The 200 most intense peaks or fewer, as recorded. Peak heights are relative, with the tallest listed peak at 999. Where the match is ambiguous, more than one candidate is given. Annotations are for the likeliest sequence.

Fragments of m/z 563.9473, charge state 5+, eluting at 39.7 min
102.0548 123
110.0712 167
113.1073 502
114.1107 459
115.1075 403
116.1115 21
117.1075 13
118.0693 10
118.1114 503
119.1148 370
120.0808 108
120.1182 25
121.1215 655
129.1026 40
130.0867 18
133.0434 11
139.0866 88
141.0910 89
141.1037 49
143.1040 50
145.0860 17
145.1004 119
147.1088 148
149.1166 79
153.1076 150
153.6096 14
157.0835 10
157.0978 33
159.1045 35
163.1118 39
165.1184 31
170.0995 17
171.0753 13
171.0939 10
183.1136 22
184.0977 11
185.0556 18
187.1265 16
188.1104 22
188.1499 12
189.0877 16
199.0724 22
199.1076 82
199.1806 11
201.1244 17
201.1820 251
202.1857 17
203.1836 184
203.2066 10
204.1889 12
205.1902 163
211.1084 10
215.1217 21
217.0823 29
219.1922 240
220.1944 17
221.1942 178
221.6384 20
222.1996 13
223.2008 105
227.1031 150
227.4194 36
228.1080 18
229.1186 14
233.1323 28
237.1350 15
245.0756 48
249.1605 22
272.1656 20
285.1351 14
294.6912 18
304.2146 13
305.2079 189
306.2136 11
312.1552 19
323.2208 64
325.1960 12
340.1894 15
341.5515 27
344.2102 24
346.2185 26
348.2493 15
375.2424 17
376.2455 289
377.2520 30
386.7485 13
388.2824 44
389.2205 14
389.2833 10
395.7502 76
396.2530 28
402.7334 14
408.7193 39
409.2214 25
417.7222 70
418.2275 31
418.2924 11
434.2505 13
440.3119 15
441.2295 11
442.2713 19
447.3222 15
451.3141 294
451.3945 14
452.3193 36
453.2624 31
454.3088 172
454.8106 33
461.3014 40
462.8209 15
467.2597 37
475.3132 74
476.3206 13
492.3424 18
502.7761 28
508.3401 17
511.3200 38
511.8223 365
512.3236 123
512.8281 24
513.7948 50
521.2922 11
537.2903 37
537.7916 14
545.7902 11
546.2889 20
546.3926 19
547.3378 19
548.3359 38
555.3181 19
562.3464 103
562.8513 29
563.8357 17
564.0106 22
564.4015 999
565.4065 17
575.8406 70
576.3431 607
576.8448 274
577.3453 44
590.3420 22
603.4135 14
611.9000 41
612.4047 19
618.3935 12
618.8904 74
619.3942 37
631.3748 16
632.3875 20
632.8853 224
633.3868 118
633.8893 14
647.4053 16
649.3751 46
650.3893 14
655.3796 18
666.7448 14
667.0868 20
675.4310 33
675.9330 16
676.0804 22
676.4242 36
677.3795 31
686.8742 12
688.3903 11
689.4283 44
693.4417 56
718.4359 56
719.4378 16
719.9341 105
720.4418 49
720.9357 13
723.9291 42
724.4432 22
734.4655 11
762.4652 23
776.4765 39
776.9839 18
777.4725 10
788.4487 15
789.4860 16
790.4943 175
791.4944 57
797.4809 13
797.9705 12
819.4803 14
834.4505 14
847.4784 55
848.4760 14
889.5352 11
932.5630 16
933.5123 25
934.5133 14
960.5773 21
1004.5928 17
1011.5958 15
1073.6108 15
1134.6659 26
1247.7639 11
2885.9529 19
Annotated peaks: 102.05 [Imm-E] | 113.11 [tag reporter] | 114.11 [tag reporter] | 115.11 [tag reporter] | 116.11 [tag reporter] | 117.11 [tag reporter] | 118.11 [tag reporter] | 119.11 [tag reporter] | 120.12 [tag reporter] | 121.12 [tag reporter] | 305.21 [cleaved tag] | 306.21 [cleaved tag+i] | 348.25 [a1] | 376.25 [b1] | 377.25 [b1+i] | 386.75 [y4-H2O^2] | 395.75 [y4^2] | 396.25 [y4^2+i] | 447.32 [a2] | 451.31 [y1] | 452.32 [y1+i] | 454.31 [b3^2] | 454.81 [b3^2+i] | 475.31 [b2] | 476.32 [b2+i] | 511.82 [b4^2] | 512.32 [b4^2+i] | 512.83 [b4^2+2i] | 576.34 [b5^2] | 576.84 [b5^2+i] | 577.35 [b5^2+2i] | 611.90 [y5^2] | 612.40 [y5^2+i] | 632.89 [b6^2] | 633.39 [b6^2+i] | 633.89 [b6^2+2i] | 649.38 [int(SEK[+304.2054])] | 675.43 [y3-H2O] | 676.08 [b10^3] | 676.42 [y6^2] | 689.43 [b7^2] | 693.44 [y3] | 719.93 [y7^2] | 720.44 [y7^2+i] | 723.93 [b8-H2O^2] | 762.47 [int(LSEK[+304.2054])] | 776.48 [y8^2] | 776.98 [y8^2+i] | 788.45 [b9-H2O^2] | 790.49 [y4] | 791.49 [y4+i] | 1134.67 [b5-NH3]
Peptide call: [+304.2054]-AVK[+304.2054]DELLSEK[+304.2054]PEIK[+304.2054]
Confidence in the match: high, 99%
Mods: an iTRAQ 8-plex tag on the N-terminus, an iTRAQ 8-plex tag on K3, an iTRAQ 8-plex tag on K10 and an iTRAQ 8-plex tag on K14
Bond coverage: 12 of 13
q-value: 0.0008
Measured neutral mass: 2814.700 Da
Residues whose order the peaks leave open: E12-I13

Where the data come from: The sample analysed here came from Capra hircus. Sample details: strain: Anhui white goat; material: ovary; itraq mix: prepubertal and pubertal ovaries. The protein sample was treated with trypsin for digestion. Instrument = Q Exactive HF.